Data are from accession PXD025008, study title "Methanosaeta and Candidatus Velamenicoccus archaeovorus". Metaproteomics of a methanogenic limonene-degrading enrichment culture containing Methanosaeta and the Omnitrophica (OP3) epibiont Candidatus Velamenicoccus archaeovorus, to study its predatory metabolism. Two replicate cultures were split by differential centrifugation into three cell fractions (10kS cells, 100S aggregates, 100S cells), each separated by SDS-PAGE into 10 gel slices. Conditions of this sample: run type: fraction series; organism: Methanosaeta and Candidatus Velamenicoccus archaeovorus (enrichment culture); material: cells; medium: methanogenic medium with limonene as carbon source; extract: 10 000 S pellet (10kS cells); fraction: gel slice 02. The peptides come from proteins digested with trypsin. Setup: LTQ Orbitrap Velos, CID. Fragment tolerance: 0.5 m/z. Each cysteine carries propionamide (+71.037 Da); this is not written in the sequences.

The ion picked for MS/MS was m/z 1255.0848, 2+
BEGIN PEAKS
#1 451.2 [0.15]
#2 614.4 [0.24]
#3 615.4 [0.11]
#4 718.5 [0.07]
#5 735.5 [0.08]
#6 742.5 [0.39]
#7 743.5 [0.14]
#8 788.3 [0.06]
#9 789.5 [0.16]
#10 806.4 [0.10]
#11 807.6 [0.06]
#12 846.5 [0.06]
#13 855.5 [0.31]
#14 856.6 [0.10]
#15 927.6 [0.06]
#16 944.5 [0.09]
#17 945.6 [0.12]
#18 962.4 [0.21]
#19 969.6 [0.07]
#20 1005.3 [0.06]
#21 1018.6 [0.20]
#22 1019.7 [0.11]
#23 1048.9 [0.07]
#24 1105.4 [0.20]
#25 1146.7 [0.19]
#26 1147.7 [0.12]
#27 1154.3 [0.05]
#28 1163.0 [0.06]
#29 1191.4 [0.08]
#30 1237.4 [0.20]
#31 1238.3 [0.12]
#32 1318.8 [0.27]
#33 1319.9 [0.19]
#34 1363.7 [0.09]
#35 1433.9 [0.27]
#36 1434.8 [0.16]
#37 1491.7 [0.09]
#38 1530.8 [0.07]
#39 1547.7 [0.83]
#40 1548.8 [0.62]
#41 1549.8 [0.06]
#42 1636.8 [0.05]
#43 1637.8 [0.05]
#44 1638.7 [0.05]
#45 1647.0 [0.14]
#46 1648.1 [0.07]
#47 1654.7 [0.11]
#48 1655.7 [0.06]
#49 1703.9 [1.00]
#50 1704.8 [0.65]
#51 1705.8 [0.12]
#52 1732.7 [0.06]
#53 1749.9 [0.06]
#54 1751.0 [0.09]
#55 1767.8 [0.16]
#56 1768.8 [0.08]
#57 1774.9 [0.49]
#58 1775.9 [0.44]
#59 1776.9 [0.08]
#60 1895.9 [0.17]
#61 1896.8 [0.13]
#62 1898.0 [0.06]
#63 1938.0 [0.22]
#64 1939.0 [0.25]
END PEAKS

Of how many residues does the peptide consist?
The peptide has 22 residues.

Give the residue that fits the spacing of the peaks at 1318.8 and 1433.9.
The residue mass of aspartate (D) is 115.0, which matches the gap of 115.1.

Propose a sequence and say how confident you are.
NADLSAYAGVNDGDQYLQYYIR (very high, 99%)

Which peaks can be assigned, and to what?
451.2,y3
614.4,y4
742.5,y5
855.5,y6
1018.6,y7
1146.7,y8
1318.8,y10
1433.9,y11
1547.7,y12
1647.0,y13
1703.9,y14
1774.9,y15
1938.0,y16
969.6,y16^2
1005.3,y17^2
1048.9,y18^2
1105.4,y19^2
1163.0,y20^2
735.5,b7
806.4,b8
962.4,b10
1191.4,b12
1363.7,b14
1491.7,b15
1654.7,b16
1767.8,b17
1895.9,b18
1530.8,y12-NH3
718.5,b7-NH3
788.3,b8-H2O
789.5,b8-NH3
846.5,b9-NH3
944.5,b10-H2O
945.6,b10-NH3
1636.8,b16-H2O
1637.8,b16-NH3
1749.9,b17-H2O
615.4,y4+i
743.5,y5+i
807.6,b8+i
856.6,y6+i
1019.7,y7+i
1147.7,y8+i
1319.9,y10+i
1434.8,y11+i
1548.8,y12+i
1638.7,b16-NH3+i
1648.1,y13+i
1655.7,b16+i
1704.8,y14+i
1768.8,b17+i
1775.9,y15+i
1896.8,b18+i
1939.0,y16+i

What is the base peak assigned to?
At m/z 1703.9: y14, corresponding to the last 14 residues (GVNDGDQYLQYYIR), charge 1+.

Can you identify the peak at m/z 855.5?
The peak at m/z 855.5 is the ion y6, which here means the last 6 residues (LQYYIR), charge 1+.

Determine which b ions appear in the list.
b7, b8, b10, b12, b14, b15, b16, b17 and b18.

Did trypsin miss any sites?
No site was missed.